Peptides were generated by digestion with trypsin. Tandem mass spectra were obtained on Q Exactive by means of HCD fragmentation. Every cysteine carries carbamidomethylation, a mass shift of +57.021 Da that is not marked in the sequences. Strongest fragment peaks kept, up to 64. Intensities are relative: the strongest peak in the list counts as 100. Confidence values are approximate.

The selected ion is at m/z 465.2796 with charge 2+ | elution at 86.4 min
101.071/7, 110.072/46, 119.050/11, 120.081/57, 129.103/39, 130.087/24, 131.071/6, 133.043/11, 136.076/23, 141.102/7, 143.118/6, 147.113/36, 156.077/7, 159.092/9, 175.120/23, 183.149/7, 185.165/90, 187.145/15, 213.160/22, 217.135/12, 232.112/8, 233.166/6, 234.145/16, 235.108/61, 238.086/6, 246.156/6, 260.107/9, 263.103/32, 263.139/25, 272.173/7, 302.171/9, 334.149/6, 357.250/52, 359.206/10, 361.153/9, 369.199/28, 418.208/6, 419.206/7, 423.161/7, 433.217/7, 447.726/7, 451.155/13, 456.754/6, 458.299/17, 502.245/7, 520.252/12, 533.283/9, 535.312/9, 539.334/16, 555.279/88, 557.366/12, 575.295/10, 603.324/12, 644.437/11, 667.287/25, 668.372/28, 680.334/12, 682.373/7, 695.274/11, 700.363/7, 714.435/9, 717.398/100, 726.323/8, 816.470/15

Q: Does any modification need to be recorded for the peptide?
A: No reportable modification.

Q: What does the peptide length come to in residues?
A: 8 residues long.

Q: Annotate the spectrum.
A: 129.10 = y1-H2O | 130.09 = y1-NH3 | 133.04 = imm(C(cam)) | 147.11 = y1 | 185.17 = a2 | 213.16 = b2 | 357.25 = y3 | 359.21 = y6(2+) | 361.15 = internal-CVT | 458.30 = y4 | 557.37 = y5 | 717.40 = y6 | 816.47 = y7

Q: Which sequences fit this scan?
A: LVCVTPLK
Posterior probability: 0.99
Other possibilities: n/a

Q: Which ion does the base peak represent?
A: m/z 717.398 is assigned as y6, that is, the last 6 residues (CVTPLK), charge 1+.

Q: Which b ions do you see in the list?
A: b2.

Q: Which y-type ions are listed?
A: y1, y3, y4, y5, y6 and y7.